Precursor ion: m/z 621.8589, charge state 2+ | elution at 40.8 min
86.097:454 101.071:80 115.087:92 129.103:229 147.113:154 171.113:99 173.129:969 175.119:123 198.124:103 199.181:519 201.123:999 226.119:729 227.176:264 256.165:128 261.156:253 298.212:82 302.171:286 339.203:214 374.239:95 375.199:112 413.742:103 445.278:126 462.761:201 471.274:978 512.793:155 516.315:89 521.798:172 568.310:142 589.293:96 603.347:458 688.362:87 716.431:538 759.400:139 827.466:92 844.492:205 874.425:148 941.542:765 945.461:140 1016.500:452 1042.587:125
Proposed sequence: SLTPQISAALNK
Assignment confidence: confident, 99%
Mods: none | Chemical formula: C54H95N15O18 | Calculated monoisotopic mass: 1241.6980 Da | Bond coverage: 10 of 11 | From protein: Amino acid ABC transporter amino acid-binding protein (FRAAL6729, Q0RB36) | Location: 264-275 | Species: Frankia alni | Neutral mass: 1241.703 Da
Fragment ions: 86.097 is imm. L/I | 101.071 is imm. Q | 129.103 is y1-H2O | 147.113 is y1 | 173.129 is a2 | 198.124 is int PQ-CO | 201.123 is b2 | 226.119 is int PQ | 256.165 is int AAL | 261.156 is y2 | 302.171 is b3 | 339.203 is int PQI | 374.239 is y3 | 413.742 is y8-H2O++ | 445.278 is y4 | 462.761 is y9-NH3++ | 471.274 is y9++ | 512.793 is y10-H2O++ | 516.315 is y5 | 521.798 is y10++ | 568.310 is int PQISAA | 603.347 is y6 | 716.431 is y7 | 827.466 is y8-NH3 | 844.492 is y8 | 941.542 is y9 | 1042.587 is y10

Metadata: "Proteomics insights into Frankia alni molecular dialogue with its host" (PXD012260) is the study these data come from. Organism(s): Frankia alni ACN14a. Experimental condition: strain: ACN14a. Protease used: trypsin. Note that the instrument was Q Exactive.